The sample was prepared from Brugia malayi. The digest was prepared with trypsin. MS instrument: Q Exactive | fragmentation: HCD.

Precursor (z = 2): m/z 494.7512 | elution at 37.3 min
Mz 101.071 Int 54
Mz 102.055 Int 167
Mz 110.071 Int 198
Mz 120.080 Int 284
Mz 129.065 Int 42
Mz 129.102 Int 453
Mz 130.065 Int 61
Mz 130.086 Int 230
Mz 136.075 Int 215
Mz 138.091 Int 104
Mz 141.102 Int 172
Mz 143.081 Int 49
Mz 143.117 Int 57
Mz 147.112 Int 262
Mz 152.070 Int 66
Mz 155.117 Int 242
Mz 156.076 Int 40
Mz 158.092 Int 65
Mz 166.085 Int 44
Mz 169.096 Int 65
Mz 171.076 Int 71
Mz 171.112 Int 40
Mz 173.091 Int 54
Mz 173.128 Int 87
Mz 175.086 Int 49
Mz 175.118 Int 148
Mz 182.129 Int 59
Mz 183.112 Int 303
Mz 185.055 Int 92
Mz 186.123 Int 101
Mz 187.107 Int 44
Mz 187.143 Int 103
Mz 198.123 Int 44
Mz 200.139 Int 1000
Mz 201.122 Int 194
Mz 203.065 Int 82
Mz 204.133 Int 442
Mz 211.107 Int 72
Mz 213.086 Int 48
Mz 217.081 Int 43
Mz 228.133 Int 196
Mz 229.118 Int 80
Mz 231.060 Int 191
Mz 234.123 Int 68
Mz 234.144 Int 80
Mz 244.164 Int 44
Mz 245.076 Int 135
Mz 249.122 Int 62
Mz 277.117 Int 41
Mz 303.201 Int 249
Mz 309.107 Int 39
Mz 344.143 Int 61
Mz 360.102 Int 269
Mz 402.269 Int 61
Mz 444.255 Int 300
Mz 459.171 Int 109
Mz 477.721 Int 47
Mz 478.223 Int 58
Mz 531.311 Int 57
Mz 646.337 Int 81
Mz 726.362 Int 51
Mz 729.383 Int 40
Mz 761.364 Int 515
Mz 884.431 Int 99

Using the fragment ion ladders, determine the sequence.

Precursor m/z 494.7512 at 2+ works out to 987.488 Da neutral mass.

Here is the y series, read from the C-terminus and starting from water plus a proton (19.018):
y1 147.112: +128.094 = K
y2 204.133: +57.021 = G
y3 303.201: +99.068 = V
y4 402.269: +99.068 = V
y5 531.311: +129.042 = E
y6 646.337: +115.026 = D
y7 761.364: +115.027 = D
From the final y ion to the whole peptide (MH+): 227.13 = a gap that may be A + R, or L/I + N, or Q + V (this step gives no order)

Sequence with mass gaps: [gap 227.13]DDEVVGK.

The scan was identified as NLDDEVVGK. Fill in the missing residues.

The gap of 227.13 is NL, calculated 227.127.
The peptide's calculated mass is 987.487 Da.

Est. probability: 99%
Peak identities:
y1+ 147.11
y2+ 204.13
y3+ 303.20
y4+ 402.27
y5+ 531.31
y6+ 646.34
y7+ 761.36
b2+ 228.13
y1-H2O+ 129.10
y1-NH3+ 130.09
y2-H2O+ 186.12
y2-NH3+ 187.11
b2-NH3+ 211.11
a2+ 200.14
internal-LDD 344.14
internal-DDE 360.10
internal-DDEV 459.17
imm. E 102.06